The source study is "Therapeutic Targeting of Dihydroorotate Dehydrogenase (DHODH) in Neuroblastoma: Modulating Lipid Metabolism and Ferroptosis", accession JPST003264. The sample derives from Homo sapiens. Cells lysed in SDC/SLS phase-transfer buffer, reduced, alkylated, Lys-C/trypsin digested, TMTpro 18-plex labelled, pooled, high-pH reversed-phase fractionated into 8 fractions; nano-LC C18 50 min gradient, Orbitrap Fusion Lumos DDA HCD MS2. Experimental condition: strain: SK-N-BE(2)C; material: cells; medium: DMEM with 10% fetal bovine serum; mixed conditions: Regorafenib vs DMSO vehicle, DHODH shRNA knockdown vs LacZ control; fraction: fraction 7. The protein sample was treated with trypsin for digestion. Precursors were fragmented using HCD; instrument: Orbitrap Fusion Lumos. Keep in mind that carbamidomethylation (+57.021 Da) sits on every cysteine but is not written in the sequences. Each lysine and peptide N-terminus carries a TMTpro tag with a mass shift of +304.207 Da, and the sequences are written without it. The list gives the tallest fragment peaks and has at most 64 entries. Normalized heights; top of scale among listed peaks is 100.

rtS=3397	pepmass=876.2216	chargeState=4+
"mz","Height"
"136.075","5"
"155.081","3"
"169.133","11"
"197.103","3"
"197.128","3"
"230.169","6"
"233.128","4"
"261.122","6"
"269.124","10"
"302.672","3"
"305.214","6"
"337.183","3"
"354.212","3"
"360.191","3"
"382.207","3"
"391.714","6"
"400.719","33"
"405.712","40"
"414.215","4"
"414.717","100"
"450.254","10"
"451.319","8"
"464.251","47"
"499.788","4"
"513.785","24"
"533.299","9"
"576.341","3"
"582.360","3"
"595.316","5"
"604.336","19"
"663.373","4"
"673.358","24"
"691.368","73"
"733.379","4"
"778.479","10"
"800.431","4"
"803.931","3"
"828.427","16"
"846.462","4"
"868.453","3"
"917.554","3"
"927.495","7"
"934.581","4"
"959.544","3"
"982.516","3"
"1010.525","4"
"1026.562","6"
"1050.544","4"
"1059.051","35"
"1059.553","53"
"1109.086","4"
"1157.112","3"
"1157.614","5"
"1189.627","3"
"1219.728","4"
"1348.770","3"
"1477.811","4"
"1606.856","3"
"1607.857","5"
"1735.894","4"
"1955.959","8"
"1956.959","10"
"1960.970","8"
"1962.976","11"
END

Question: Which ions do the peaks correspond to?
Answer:
* 451.32 = y1+
* 582.36 = y2+
* 778.48 = y4+
* 934.58 = y5+
* 1219.73 = y7+
* 1348.77 = y8+
* 1477.81 = y9+
* 1606.86 = y10+
* 803.93 = y10++
* 1735.89 = y11+
* 868.45 = y11++
* 1010.53 = y14++
* 1059.05 = y15++
* 1157.11 = y17++
* 533.30 = b2+
* 604.34 = b3+
* 691.37 = b4+
* 828.43 = b5+
* 414.72 = b5++
* 927.50 = b6+
* 464.25 = b6++
* 1026.56 = b7+
* 513.79 = b7++
* 1189.63 = b8+
* 595.32 = b8++
* 917.55 = y5-NH3+
* 1050.54 = y15-NH3++
* 673.36 = b4-H2O+
* 405.71 = b5-H2O++
* 576.34 = a3+
* 663.37 = a4+
* 800.43 = a5+
* 155.08 = internal-PG
* 169.13 = internal-PV-CO
* 197.13 = internal-PV
* 233.13 = internal-YP-CO
* 261.12 = internal-YP
* 269.12 = internal-PGN
* 360.19 = internal-VYP
* 382.21 = internal-PGNL
* 136.08 = immonium Y
* 305.21 = whole tag
* 1059.55 = y15++ iso1
* 1157.61 = y17++ iso1
* 1607.86 = y10+ iso1

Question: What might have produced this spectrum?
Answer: NNASHVVYPVPGNLEEEEWVRPVMK
Est. probability: 0.90
Lower-ranked matches: none in contention

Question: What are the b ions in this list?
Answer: b2, b3, b4, b5, b6, b7 and b8.

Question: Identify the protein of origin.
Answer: SWI/SNF complex subunit SMARCC2 (SMARCC2, Q8TAQ2), residues 172 to 196.

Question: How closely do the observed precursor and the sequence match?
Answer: The m/z should be 876.2166 in theory, so the error is +5.7 ppm.